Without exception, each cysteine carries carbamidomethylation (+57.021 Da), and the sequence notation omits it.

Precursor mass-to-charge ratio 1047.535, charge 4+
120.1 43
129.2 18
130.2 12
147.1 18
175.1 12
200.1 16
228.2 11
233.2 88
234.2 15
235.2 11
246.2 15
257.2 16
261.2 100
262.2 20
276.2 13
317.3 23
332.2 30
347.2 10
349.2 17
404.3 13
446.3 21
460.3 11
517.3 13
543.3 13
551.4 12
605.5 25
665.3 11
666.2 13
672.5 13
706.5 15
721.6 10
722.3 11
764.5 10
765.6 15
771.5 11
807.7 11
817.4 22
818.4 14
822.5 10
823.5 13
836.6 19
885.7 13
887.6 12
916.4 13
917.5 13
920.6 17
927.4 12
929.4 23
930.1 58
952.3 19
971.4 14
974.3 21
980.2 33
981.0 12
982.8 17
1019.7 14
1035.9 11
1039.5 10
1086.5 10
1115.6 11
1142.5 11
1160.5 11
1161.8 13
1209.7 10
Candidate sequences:
  LFAQGATLDLTHPHVMGILNVTPDSFSDGGAHNTLIEAVK (confidence 99%)
Modified residues: none
Molecular formula: C186H292N50O58S
Calculated monoisotopic mass: 4186.1157 Da
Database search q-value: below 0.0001
Measured neutral mass: 4186.111 Da
Peaks accounted for:
* 120.1 = F immonium
* 147.1 = y1
* 228.2 = y2-H2O
* 233.2 = a2
* 246.2 = y2
* 261.2 = b2
* 317.3 = y3
* 332.2 = b3
* 446.3 = y4
* 460.3 = b4
* 517.3 = b5
* 605.5 = y12 2+
* 672.5 = y6
* 706.5 = y14 2+
* 823.5 = y16 2+
* 887.6 = y8
* 917.5 = b9
* 929.4 = y18 2+
* 980.2 = y19 2+
* 1086.5 = y21 2+
* 1209.7 = y12

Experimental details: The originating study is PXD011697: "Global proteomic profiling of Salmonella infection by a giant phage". The sample is from Salmonella phage SPN3US. Sample conditions: material: cells; medium: M9CA medium with glucose. Protease for the digest: trypsin. The instrument was Orbitrap Fusion Lumos. Expect fragment mass errors of up to 0.5 m/z.